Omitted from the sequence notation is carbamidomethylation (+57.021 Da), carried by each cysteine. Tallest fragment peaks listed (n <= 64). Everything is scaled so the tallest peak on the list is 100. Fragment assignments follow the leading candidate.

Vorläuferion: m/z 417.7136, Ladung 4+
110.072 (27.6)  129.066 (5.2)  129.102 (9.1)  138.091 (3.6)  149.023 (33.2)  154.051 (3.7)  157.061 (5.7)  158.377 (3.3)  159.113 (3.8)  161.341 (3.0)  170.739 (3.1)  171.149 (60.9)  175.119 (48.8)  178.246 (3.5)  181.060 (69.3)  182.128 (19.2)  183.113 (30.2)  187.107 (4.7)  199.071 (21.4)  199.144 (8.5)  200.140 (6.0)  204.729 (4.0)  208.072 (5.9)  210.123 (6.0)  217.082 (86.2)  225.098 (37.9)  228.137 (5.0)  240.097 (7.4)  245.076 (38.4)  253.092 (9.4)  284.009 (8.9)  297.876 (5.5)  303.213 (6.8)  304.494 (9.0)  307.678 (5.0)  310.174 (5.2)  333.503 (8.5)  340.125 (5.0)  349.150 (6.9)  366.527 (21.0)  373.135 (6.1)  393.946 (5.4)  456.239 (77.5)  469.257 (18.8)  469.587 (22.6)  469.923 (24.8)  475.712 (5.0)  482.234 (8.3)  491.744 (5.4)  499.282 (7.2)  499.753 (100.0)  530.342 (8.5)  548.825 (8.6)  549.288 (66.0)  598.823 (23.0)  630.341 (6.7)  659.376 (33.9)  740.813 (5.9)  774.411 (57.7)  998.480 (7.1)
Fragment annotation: 175.119 = y1 +R; 303.213 = y2 +K; 530.342 = y4 +NL; 659.376 = y5 +E; 774.411 = y6 +D; 456.239 = y7++ +H; 304.494 = y7+++; 499.753 = y8++ +S; 333.503 = y8+++; 549.288 = y9++ +V; 366.527 = y9+++; 598.823 = y10++ +V; 245.076 = b2 +DE; 373.135 = b3 +Q; 200.140 = y3-NH3++; 217.082 = a2; 159.113 = VS-CO internal; 171.149 = VV-CO internal; 187.107 = VS internal; 199.144 = VV internal; 225.098 = SH internal; 253.092 = HD internal; 340.125 = SHD internal; 110.072 = immonium H
Suggested sequence: DEQVVVSHDENLKR - 99%
Modifications: none; Monoisotopic mass: 1666.8275 Da; Precursor mass error: -1.3 ppm; Matched intensity: 65%; Backbone bonds with an ion: 11 of 13; Protein match: Lysophospholipase D GDPD1 (GDPD1, Q8N9F7); Taxon: Homo sapiens; Residues the ladder does not order: D1-E2, N11-L12

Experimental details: The sample material stems from Homo sapiens. Digested with trypsin. The experiment used HCD for fragmentation.